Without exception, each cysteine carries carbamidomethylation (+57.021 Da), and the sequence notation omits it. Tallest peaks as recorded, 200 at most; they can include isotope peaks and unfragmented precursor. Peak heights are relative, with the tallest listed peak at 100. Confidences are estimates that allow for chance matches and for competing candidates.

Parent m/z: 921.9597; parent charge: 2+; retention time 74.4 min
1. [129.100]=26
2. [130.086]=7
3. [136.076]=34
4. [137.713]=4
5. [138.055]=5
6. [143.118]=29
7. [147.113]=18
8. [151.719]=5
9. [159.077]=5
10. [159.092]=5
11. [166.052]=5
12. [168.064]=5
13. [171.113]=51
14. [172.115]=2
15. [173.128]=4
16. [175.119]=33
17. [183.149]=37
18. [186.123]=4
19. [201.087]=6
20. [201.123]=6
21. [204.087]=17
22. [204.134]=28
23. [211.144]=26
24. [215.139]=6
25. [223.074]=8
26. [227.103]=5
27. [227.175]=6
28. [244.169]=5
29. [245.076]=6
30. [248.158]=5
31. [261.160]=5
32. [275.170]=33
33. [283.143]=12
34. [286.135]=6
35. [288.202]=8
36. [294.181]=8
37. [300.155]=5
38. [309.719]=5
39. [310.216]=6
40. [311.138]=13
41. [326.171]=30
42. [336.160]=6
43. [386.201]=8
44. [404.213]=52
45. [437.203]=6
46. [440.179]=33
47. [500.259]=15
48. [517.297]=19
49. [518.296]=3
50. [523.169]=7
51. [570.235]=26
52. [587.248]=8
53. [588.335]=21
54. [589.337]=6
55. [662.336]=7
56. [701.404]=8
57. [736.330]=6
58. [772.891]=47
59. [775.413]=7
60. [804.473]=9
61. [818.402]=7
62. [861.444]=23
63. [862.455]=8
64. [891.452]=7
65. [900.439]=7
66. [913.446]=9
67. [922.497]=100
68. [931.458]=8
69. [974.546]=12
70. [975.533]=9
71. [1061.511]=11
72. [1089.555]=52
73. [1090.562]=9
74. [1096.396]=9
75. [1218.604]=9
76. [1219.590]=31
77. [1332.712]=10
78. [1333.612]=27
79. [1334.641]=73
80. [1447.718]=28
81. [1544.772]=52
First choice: VAEPLDEDLCLAIEAGK - 0.99
Modified residues: only the fixed ones; Theoretical neutral mass: 1841.9081 Da; Explained intensity: 34%; Source protein: Elongation factor 2 (SMACR_00852, A0A8S9A7J5); Location: 590-606; Protein's organism: Sordaria macrospora; Specificity: one end was not made by the enzyme; Order not fixed by the main ion series: V1-A2, P4-L5, D8-L9, C10-L11
Peak assignments: 1089.555 = y10 | 404.213 = y4 | 171.113 = b2 | 275.170 = y3 | 326.171 = int(PLD) | 143.118 = a2 | 204.134 = y2 | 1333.612 = y12 | 861.444 = y8 | 588.335 = y6 | 517.297 = y5 | 147.113 = y1 | 913.446 = precursor-NH3^2+ | 1218.604 = y11 | 1090.562 = y10 M+1 | 386.201 = y4-H2O | 130.086 = y1-NH3 | 589.337 = y6 M+1 | 300.155 = b3 | 186.123 = y2-H2O | 518.296 = y5 M+1 | 172.115 = b2 M+1

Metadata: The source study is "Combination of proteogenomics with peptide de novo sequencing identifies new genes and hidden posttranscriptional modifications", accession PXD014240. Sample organism: Sordaria macrospora. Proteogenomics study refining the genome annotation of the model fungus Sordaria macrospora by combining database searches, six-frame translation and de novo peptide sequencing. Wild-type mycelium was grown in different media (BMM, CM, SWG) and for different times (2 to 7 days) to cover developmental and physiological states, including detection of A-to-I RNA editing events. Conditions of this sample: strain: R19027 (wild type); genotype: wild type; genome: PRJNA391581; material: mycelium; time: 7 days; medium: BMM liquid medium; method: trypsin digestion, pH 8. Digest: trypsin.